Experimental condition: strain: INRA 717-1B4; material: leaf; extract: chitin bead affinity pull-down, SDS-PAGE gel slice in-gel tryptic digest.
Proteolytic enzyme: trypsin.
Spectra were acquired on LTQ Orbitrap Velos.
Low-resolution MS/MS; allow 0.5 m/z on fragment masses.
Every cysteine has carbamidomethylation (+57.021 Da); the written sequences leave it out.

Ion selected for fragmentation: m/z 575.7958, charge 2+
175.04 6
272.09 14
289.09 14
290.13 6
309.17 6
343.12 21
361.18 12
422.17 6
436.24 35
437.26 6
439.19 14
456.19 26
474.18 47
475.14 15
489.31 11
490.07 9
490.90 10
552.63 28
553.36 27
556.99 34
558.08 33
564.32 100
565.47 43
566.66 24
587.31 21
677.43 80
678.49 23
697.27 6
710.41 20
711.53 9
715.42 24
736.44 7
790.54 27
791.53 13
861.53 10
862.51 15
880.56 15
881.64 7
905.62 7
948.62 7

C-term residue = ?
R = arginine.

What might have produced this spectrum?
SDSALIQFNR 0.99

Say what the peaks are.
mz,ion
272.09,b3-H2O
289.09,y2
290.13,b3
343.12,b4-H2O
361.18,b4
436.24,y3
437.26,y3 M+1
456.19,b5-H2O
474.18,b5
475.14,b5 M+1
564.32,y4
565.47,y4 M+1
587.31,b6
677.43,y5
678.49,y5 M+1
697.27,b7-H2O
715.42,b7
790.54,y6
791.53,y6 M+1
861.53,y7
862.51,b8
948.62,y8

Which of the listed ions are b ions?
b3, b4, b5, b6, b7 and b8.

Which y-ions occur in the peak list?
y2, y3, y4, y5, y6, y7 and y8.

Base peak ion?
m/z 564.32 = y4; the last 4 residues (QFNR), charge 1+.